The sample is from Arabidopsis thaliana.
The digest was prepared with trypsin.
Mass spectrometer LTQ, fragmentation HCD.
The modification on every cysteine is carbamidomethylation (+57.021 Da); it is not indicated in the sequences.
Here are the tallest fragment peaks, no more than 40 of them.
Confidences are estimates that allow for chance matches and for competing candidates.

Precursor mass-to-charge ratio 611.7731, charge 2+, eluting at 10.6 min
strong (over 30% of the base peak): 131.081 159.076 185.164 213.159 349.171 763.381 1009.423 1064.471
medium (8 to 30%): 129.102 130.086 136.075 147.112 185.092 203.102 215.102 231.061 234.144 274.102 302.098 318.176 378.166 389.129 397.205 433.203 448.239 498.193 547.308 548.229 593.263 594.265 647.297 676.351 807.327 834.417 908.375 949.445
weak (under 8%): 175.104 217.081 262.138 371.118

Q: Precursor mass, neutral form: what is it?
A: Taking the proton mass 1.00728 off the m/z and then multiplying by 2 gives 1221.532 Da.

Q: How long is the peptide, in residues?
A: Number of residues: 12.

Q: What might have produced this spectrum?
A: {"SADDASEVVSDK": "99%"}

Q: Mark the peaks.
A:
y1-18 129.102
y1-17 130.086
a2 131.081
y1 147.112
b2 159.076
internal-SE 217.081
internal-DD 231.061
y2 262.138
b3 274.102
internal-ADD 302.098
y3 349.171
b4-18 371.118
b4 389.129
y4 448.239
y5 547.308
y6 676.351
y7 763.381
y8 834.417
y9 949.445
y10 1064.471
Apparently also in the isolation window: IVTTCVDDNGK [z=2] - b2 213.159, y3 318.176, y4 433.203, y5 548.229, y6 647.297, y7 807.327, y8 908.375, y9 1009.423